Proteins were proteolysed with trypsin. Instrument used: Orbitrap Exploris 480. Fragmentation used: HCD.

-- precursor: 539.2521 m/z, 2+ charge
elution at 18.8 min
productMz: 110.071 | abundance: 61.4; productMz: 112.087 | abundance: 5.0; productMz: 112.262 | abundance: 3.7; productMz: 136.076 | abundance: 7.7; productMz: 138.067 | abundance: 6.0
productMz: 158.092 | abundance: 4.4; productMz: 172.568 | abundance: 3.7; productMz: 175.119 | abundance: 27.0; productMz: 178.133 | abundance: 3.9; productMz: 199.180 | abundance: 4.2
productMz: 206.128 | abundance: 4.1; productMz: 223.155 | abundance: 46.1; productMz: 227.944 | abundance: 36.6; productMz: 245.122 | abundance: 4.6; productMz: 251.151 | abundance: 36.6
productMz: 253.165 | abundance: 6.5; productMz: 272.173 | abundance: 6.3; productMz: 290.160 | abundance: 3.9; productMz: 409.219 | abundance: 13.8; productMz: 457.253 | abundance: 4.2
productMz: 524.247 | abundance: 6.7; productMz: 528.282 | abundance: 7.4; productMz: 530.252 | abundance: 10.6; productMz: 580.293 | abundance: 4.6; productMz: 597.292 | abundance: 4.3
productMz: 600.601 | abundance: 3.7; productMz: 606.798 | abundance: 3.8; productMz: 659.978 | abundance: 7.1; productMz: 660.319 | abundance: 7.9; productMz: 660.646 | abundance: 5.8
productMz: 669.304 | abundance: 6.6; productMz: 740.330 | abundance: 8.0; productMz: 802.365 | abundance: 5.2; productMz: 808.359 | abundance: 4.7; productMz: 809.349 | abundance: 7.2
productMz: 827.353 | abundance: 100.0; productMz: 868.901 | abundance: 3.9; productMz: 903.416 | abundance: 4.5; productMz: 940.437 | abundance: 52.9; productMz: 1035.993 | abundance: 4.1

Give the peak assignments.
y1 = 175.119, y3 = 409.219, y4 = 524.247, y7 = 827.353, y8 = 940.437, b2 = 251.151, y1-NH3 = 158.092, y2-NH3 = 245.122, y7-H2O = 809.349, a2 = 223.155, p-H2O++ = 530.252, imm H = 110.071, imm R-NH3 = 112.087

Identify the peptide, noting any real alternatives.
- HLSSEDFSR 0.99

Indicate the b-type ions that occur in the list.
b2.

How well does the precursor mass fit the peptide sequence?
The expected m/z is 539.2516, making the error +0.9 ppm.

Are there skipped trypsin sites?
Missed sites: 0.

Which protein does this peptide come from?
Dematin (Dmtn, A0AAX6PCB6, Heterocephalus glaber), residues 370 to 378; it is shared, with other genes numbering 2.